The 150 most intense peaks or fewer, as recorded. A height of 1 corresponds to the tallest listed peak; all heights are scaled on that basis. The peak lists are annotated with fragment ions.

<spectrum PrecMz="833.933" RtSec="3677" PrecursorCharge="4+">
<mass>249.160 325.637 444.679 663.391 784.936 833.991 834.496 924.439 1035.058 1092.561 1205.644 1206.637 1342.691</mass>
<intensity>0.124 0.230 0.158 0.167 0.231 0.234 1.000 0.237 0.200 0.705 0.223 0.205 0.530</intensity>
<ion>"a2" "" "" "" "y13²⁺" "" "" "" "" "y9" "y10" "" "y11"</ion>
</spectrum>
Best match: YIQQENFWVGPSSIDLIHLGAK(cam)FSPC(cam)IR 0.35

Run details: The digestion used trypsin. For these measurements the instrument was Q Exactive and fragmentation was done by HCD.